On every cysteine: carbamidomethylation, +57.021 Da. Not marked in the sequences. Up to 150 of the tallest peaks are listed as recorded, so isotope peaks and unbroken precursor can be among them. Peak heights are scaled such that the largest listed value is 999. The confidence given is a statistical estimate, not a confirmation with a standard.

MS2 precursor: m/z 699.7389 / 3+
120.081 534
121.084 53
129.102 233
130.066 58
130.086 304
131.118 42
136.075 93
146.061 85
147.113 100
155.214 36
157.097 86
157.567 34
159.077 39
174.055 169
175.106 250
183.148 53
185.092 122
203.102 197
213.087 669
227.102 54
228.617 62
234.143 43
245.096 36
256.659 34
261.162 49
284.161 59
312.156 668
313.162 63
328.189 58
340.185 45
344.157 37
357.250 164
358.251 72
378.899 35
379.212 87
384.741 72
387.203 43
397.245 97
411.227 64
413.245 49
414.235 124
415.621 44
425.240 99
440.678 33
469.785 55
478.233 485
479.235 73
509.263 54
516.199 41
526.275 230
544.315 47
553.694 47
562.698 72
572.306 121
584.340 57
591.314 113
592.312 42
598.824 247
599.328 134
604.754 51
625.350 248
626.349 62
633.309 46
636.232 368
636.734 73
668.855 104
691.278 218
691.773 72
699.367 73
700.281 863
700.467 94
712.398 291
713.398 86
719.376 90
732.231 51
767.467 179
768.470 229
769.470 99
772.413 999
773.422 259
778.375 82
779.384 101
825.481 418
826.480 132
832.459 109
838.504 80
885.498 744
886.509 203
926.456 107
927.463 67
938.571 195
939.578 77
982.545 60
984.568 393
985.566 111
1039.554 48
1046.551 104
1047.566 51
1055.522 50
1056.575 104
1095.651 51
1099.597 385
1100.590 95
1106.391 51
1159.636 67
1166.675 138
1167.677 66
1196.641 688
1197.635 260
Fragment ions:
* 147.11 = y1 +K
* 234.14 = y2 +S
* 478.23 = y4 +PM(+15.99)
* 591.31 = y5 +L
* 719.38 = y6 +Q
* 832.46 = y7 +L
* 1046.55 = y9 +DV
* 1159.64 = y10 +I
* 584.34 = b6
* 712.40 = b7 +Q
* 825.48 = b8 +I
* 413.25 = b8++
* 938.57 = b9 +I
* 469.79 = b9++
* 1166.68 = b11 +ID
* 129.10 = y1-H2O
* 130.09 = y1-NH3
* 414.24 = y4-CH4SO
* 425.24 = b4-NH3
* 284.16 = b6-NH3++
* 328.19 = IDV internal
* 479.24 = y4 13C
* 592.31 = y5 13C
* 713.40 = b7 13C
* 826.48 = b8 13C
* 939.58 = b9 13C
* 1167.68 = b11 13C
Shortlist:
1. KALEAAQIIIDVLQLPM(+15.99)SK, probability 0.99
Elemental formula: C94H165N23O28S; Error: +1.6 ppm; Matched intensity: 22%; Protein's organism: Homo sapiens; Measured neutral mass: 2096.195 Da; Order not shown by the fragments: K1-A6, P16-M17
Apparently also in the isolation window: TTPDVIFVFGFR (2+, m/z 699.87): b2 203.10, y4 526.28, y6 772.41, y7 885.50, y8 984.57, y9 1099.60, y10 1196.64

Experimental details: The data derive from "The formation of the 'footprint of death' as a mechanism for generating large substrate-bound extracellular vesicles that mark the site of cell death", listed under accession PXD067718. Sample organism: Homo sapiens. Conditions of this sample: strain: A431; treatment: BH3-mimetic cocktail (ABT-737 plus S63845); dose: 2.5 µM ABT-737, 0.5 µM S63845. Protease for the digest: trypsin. Measured on Orbitrap Eclipse (HCD).